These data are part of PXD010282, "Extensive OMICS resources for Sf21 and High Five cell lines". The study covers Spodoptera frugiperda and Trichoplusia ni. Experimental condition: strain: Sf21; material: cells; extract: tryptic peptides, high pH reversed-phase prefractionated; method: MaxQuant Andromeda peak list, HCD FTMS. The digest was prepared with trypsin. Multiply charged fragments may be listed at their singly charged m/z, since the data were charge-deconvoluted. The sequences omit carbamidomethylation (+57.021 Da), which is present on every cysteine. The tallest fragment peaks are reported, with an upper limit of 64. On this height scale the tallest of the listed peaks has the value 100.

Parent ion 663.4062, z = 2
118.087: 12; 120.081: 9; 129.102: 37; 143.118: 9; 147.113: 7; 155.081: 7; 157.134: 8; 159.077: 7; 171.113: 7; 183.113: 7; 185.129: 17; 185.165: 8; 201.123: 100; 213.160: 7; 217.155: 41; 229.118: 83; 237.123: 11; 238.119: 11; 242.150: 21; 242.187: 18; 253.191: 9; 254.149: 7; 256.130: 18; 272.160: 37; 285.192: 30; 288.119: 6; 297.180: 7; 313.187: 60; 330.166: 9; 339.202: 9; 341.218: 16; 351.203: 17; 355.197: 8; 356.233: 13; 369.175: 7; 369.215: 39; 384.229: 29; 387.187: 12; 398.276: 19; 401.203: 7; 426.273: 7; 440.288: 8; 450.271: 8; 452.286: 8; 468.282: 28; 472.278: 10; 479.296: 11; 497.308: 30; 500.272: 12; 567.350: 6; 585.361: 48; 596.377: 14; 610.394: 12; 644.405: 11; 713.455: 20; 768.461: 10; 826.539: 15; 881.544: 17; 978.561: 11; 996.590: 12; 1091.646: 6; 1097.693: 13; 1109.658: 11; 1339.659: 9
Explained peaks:
118.087,y1
217.155,y2
585.361,y6
713.455,y7
826.539,y8
1097.693,y11
229.118,b2
330.166,b3
387.187,b4
500.272,b5
1109.658,b11
567.350,y6-18
369.175,b4-18
978.561,b10-18
1091.646,b11-18
201.123,a2
472.278,a5
238.119,int PGT-18
254.149,int TGI-18
256.130,int PGT
272.160,int TGI
288.119,int ETG
369.215,int PGTI
401.203,int ETGI
468.282,int PGTIV
Suggested sequence: VETGILKPGTIVV
Confidence in the match: high
Modifications: none; Elemental formula: C61H108N14O18; Calculated mass: 1324.7966 Da; Bond coverage: 8 of 12; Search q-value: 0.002; Neutral mass: 1324.798 Da